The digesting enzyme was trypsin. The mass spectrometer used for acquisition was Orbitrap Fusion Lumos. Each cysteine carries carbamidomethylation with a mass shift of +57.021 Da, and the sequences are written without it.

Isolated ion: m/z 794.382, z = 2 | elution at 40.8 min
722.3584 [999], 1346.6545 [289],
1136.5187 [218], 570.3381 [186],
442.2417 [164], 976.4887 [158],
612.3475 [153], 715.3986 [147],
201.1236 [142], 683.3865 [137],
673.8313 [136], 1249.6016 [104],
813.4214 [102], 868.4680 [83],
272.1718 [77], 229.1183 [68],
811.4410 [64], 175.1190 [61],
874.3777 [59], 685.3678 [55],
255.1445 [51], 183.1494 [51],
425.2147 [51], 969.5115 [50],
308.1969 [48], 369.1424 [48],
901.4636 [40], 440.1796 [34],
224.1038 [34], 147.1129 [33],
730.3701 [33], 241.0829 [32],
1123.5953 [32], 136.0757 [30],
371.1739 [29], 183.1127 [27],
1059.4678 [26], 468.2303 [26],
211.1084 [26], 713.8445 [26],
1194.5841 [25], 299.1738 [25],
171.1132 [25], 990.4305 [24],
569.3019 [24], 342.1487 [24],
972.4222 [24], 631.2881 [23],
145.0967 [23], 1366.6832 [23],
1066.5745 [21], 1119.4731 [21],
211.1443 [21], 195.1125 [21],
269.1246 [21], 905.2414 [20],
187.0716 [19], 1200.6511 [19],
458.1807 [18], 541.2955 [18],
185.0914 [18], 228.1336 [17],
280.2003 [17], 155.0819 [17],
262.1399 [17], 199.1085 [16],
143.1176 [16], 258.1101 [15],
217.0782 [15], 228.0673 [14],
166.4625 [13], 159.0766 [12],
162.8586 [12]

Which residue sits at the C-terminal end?
Arginine [R].

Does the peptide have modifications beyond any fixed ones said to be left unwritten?
No modification to report.

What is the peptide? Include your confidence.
{"GSPPLCYQDGQLPR": "99%"}

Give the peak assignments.
722.36 (y12 2+) | 1346.65 (y11) | 1136.52 (y9) | 570.34 (y5) | 976.49 (y8) | 673.83 (y11 2+) | 1249.60 (y10) | 813.42 (y7) | 272.17 (y2) | 175.12 (y1) | 685.37 (y6) | 255.14 (y2-NH3) | 183.15 (int(PL-CO)) | 308.20 (int(PPL)) | 224.10 (b3-H2O) | 136.08 (imm(Y)) | 371.17 (int(PLC)) | 468.23 (int(PPLC)) | 713.84 (y12-NH3 2+) | 299.17 (int(GQL)) | 631.29 (int(PPLCY)) | 211.14 (int(PL)) | 195.11 (int(PP)) | 185.09 (int(SP))

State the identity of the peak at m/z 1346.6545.
What appears at m/z 1346.6545 is y11, namely the last 11 residues (PLCYQDGQLPR), charge 1+.

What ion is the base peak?
That peak, m/z 722.3584, is y12 2+: the last 12 residues (PPLCYQDGQLPR), charge 2+.